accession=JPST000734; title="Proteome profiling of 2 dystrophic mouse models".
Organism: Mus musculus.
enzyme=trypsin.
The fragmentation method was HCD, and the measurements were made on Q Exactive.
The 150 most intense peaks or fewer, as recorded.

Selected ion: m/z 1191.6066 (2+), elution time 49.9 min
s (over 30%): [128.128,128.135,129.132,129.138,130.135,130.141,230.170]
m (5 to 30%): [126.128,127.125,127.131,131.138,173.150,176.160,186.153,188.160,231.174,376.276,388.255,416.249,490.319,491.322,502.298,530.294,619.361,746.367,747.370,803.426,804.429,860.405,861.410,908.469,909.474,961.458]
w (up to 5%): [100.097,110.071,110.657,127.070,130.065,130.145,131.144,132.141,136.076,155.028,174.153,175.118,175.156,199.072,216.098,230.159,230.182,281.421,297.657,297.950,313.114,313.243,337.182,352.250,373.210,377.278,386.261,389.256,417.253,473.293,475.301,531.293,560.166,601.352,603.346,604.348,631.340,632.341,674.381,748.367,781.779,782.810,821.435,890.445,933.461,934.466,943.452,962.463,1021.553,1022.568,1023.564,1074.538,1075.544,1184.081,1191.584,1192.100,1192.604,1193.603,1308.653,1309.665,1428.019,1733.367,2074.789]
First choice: (tmt)-WNTDNTLGTEISW(ox)ENK(tmt)
Assignment confidence: 90%
Other contenders: -
Mods: a TMT 6/10/11-plex tag on the N-terminus, oxidation on W13 and a TMT 6/10/11-plex tag on K16
Intensity explained: 88%
Cleavages seen: 13 of 15
Protein match: Non-selective voltage-gated ion channel VDAC3 (Vdac3, Q60931)
Labelled peaks:
| m/z | ion |
|---|---|
| 376.28 | y1 |
| 490.32 | y2 |
| 619.36 | y3 |
| 821.44 | y4 |
| 908.47 | y5 |
| 1021.55 | y6 |
| 1308.65 | y9 |
| 416.25 | b1 |
| 530.29 | b2 |
| 631.34 | b3 |
| 746.37 | b4 |
| 860.41 | b5 |
| 961.46 | b6 |
| 1074.54 | b7 |
| 473.29 | y2-NH3 |
| 601.35 | y3-H2O |
| 803.43 | y4-H2O |
| 943.45 | b6-H2O |
| 388.26 | a1 |
| 502.30 | a2 |
| 603.35 | a3 |
| 933.46 | a6 |
| 216.10 | NT internal |
| 373.21 | TLGT internal |
| 230.17 | whole tag |
| 126.13 | reporter |
| 127.13 | reporter |
| 127.13 | reporter |
| 128.13 | reporter |
| 128.14 | reporter |
| 129.13 | reporter |
| 129.14 | reporter |
| 130.14 | reporter |
| 130.14 | reporter |
| 130.15 | reporter |
| 131.14 | reporter |
| 131.14 | reporter |
| 132.14 | reporter+i |
| 231.17 | whole tag+i |
| 377.28 | y1+i |
| 389.26 | a1+i |
| 417.25 | b1+i |
| 491.32 | y2+i |
| 531.29 | b2+i |
| 632.34 | b3+i |
| 747.37 | b4+i |
| 748.37 | b4+2i |
| 804.43 | y4-H2O+i |
| 861.41 | b5+i |
| 909.47 | y5+i |
| 934.47 | a6+i |
| 962.46 | b6+i |
| 1309.67 | y9+i |